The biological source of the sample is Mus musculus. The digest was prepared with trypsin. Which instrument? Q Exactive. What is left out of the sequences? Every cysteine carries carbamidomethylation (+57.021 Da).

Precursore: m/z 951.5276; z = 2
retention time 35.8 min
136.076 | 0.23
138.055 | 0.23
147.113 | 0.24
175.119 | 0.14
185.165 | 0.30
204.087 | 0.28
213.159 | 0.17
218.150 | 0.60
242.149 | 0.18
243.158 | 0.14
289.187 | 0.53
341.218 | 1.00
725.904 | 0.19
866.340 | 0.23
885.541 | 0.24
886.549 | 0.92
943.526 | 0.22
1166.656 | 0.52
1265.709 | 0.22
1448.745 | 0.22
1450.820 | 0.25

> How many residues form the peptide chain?
Residue count: 17.

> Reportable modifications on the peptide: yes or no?
None to report.

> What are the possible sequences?
VIQIVINRDDVQGYAAK, probability 0.99

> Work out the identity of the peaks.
[(136.076, "Y immonium"), (147.113, "y1"), (185.165, "a2"), (213.159, "b2"), (218.150, "y2"), (242.149, "internal IQ"), (289.187, "y3"), (341.218, "b3"), (725.904, "b13^2+"), (1166.656, "b10"), (1265.709, "b11"), (1448.745, "y13")]

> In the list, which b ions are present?
b2, b3, b10, b11 and b13.

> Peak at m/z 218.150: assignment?
m/z 218.150 represents y2, namely the last 2 residues (AK), charge 1+.

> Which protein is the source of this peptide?
AP-2 complex subunit alpha-2 (Ap2a2, P17427), residues 464 to 480.

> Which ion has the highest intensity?
Peak m/z 341.218 -> b3: the first 3 residues (VIQ), charge 1+.